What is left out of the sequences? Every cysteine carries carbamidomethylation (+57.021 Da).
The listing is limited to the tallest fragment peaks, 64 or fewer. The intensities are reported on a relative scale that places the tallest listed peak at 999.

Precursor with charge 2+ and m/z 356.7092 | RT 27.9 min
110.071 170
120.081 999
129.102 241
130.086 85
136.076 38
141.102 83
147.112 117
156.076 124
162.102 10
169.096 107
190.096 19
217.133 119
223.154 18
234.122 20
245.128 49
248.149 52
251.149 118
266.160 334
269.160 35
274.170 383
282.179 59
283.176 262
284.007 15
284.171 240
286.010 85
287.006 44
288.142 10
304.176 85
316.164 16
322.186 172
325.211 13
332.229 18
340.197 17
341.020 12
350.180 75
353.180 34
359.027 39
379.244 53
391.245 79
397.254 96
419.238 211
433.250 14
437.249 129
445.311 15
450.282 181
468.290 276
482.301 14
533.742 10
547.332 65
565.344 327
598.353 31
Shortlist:
#1 FPAIHK (secure)
Modifications: none | Theoretical neutral mass: 711.4068 Da | Explained intensity: 74% | From protein: Endoplasmic reticulum lectin 1 (ERLEC1, Q96DZ1) | Residues: 304-309 | Stretches of unproven order: none
Annotation:
mz,ion
147.112,y1
284.171,y2
397.254,y3
468.290,y4
565.344,y5
283.176,y5++
245.128,b2
316.164,b3
129.102,y1-H2O
130.086,y1-NH3
266.160,y2-H2O
379.244,y3-H2O
450.282,y4-H2O
217.133,a2
141.102,PA-CO internal
169.096,PA internal
223.154,IH-CO internal
251.149,IH internal
282.179,PAI internal
322.186,AIH internal
419.238,PAIH internal
110.071,immonium H
120.081,immonium F

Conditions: The sample comes from Homo sapiens. The enzyme used for digestion was trypsin. Fragmentation by HCD.